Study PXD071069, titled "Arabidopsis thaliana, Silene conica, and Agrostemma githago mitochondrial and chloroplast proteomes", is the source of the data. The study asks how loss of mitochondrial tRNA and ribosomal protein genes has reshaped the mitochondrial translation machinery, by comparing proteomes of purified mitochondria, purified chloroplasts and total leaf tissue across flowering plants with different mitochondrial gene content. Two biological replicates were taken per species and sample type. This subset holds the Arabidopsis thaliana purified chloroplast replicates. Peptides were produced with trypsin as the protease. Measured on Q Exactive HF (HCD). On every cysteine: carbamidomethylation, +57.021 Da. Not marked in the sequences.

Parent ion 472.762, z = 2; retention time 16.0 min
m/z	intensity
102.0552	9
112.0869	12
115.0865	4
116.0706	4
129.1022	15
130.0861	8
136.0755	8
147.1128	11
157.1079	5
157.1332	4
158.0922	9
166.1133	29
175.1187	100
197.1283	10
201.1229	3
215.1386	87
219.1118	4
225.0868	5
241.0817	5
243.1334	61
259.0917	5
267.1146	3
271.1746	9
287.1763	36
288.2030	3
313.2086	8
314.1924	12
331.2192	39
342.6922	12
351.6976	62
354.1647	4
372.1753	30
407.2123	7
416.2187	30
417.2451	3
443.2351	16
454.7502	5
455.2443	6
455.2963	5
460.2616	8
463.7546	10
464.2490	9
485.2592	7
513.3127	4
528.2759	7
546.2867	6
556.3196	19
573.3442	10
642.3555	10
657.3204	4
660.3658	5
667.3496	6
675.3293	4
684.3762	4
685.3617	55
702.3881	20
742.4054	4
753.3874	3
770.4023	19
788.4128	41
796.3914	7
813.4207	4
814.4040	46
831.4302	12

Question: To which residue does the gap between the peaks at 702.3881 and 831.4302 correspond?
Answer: The peaks are 129.0421 apart, matching glutamate (E) with residue mass 129.0426.

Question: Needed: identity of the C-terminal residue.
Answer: Arginine (R)

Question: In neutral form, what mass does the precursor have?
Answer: 943.509 Da, where the mass equals 2 times (m/z − 1.00728).

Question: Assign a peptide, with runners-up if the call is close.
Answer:
  LEELERR 99%

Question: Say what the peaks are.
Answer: immonium E = 102.0552, immonium R-NH3 = 112.0869, y1-H2O+ = 157.1079, y1-NH3+ = 158.0922, y1+ = 175.1187, a2+ = 215.1386, int EE-H2O = 241.0817, b2+ = 243.1334, int EE = 259.0917, y4++ = 287.1763, y2-H2O+ = 313.2086, y2-NH3+ = 314.1924, y2+ = 331.2192, y5-H2O++ = 342.6922, y5++ = 351.6976, b3-H2O+ = 354.1647, b3+ = 372.1753, y6-H2O++ = 407.2123, y6++ = 416.2187, y3-NH3+ = 443.2351, y3+ = 460.2616, p-H2O++ = 463.7546, p-NH3++ = 464.2490, b4+ = 485.2592, int ELER = 528.2759, y4-NH3+ = 556.3196, y4+ = 573.3442, y5-H2O+ = 684.3762, y5-NH3+ = 685.3617, y5+ = 702.3881, a6+ = 742.4054, b6+ = 770.4023, y6-H2O+ = 813.4207, y6-NH3+ = 814.4040, y6+ = 831.4302

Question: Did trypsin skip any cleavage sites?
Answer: The number of missed sites is 1: after R6.

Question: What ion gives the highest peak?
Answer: mz=175.1187; ion=y1+; description=the last residue (R), charge 1+

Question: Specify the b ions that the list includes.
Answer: b2, b3, b4 and b6.